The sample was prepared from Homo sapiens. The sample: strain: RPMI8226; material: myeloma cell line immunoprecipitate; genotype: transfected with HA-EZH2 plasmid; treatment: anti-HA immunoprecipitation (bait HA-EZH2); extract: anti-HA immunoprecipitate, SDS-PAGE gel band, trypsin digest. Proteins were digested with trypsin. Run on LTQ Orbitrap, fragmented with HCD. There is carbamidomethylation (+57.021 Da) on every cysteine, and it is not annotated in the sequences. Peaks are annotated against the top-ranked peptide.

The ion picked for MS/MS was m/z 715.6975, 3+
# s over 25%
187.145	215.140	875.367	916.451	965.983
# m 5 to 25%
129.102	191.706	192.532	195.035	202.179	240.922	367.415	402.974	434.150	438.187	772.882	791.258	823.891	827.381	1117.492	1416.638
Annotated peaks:
mz,ion
875.367,y7
438.187,y7(2+)
1117.492,y9
1416.638,y12
916.451,y16(2+)
965.983,y17(2+)
215.140,b2
129.102,y1-18
187.145,a2
Proposed sequence: TLVSVTKEGLELPEDEEEK
Chance of being right: 0.90
Modifications: none; Share of listed intensity explained: 77%; Bonds covered: 5 of 18; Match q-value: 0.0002; Protein match: Heat shock protein HSP 90-alpha (HSP90AA1, P07900); Protein positions: 540-558